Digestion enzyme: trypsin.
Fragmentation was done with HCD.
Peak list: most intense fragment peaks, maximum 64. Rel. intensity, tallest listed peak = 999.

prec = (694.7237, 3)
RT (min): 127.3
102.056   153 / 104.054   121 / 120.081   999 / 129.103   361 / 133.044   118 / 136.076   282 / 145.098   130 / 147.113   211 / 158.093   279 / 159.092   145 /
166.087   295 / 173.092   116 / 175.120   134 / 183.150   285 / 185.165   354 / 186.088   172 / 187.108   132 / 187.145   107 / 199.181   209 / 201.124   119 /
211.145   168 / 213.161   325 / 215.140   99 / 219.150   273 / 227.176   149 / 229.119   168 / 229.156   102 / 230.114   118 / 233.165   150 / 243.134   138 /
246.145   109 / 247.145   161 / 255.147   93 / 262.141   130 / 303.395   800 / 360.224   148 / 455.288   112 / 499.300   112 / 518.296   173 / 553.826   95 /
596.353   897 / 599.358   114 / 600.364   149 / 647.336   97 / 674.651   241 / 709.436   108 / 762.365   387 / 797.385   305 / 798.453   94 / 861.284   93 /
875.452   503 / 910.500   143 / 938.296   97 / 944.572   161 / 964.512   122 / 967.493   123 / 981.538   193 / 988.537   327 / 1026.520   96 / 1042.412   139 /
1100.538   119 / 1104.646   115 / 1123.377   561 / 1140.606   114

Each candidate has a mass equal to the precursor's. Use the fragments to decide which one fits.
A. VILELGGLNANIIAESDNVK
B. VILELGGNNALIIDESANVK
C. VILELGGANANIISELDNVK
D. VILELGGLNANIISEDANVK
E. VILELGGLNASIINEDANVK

Answer B: VILELGGNNALIIDESANVK.

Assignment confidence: very high, 99%
Peak labels:
  875.452 y8
  762.365 y7
  129.103 y1-H2O
  185.165 a2
  988.537 y9
  213.161 b2
  147.113 y1
  981.538 b10
  518.296 y5
  102.056 E immonium
  360.224 y3
  910.500 b9
  964.512 b10-NH3
  455.288 b4
  229.156 y2-NH3
  647.336 y6